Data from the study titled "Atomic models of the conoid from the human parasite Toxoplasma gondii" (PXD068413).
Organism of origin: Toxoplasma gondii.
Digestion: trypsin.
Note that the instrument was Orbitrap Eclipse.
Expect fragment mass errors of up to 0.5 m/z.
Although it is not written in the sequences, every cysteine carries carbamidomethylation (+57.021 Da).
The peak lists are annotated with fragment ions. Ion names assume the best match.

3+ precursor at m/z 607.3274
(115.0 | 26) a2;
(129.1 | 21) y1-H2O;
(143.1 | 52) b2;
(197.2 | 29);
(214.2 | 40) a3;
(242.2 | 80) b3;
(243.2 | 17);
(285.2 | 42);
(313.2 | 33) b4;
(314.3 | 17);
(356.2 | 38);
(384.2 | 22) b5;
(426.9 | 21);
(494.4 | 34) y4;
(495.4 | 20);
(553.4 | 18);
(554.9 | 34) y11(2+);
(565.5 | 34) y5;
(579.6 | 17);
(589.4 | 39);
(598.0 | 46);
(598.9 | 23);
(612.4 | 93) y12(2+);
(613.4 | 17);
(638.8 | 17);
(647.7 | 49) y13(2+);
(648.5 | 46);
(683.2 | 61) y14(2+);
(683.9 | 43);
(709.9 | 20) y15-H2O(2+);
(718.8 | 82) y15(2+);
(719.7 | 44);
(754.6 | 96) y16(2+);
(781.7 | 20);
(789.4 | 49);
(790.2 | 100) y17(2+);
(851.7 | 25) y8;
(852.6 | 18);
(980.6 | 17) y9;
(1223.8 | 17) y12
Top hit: AAVAAAAAN(deam)GAETGKAPHLK [95%]
PTMs: deamidation on N9
Theoretical neutral mass: 1818.9588 Da
Precursor mass error: +0.9 ppm
Cleavages seen: 12 of 19
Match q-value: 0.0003
Protein: Immune mapped protein 2 N-terminal domain-containing protein (TGRH88_076410, A0A7J6K4T9)
Organism: Toxoplasma gondii
Measured neutral mass: 1818.960 Da